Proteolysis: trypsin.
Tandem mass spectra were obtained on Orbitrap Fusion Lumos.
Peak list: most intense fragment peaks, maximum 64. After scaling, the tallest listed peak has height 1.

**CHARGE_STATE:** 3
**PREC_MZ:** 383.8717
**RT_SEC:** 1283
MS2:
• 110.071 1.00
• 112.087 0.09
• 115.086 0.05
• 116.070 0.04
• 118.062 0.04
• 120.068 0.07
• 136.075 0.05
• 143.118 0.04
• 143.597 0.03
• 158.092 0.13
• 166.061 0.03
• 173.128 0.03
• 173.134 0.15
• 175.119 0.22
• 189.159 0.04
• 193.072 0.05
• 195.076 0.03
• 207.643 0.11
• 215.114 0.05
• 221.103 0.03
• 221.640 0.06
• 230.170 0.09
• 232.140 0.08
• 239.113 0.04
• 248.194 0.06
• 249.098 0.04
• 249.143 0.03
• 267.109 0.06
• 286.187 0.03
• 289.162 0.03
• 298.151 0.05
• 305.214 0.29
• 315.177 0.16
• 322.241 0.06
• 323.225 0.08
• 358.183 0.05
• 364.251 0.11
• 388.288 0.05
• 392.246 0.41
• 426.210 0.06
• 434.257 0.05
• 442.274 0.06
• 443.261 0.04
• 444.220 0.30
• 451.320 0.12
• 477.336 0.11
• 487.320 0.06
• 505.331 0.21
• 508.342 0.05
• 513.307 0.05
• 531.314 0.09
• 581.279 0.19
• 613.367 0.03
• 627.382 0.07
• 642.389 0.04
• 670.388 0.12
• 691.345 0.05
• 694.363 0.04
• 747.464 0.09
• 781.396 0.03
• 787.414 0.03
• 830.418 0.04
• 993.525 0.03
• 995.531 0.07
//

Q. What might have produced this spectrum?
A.
1. (+304.21)-SLHEM(+15.99)GR: probable, 95%

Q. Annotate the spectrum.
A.
immonium H 110.071
immonium R-NH3 112.087
y1-NH3 158.092
y1 175.119
y2-NH3 215.114
y2 232.140
tag ion 305.214
y3-CH4SO 315.177
a1 364.251
b1 392.246
y4-CH4SO 444.220
a2 477.336
b2-H2O 487.320
b2 505.331
y5-CH4SO 581.279
b3 642.389
y6-CH4SO 694.363

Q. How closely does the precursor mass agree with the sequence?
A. Theoretical m/z 383.8717; mass error 0.0 ppm.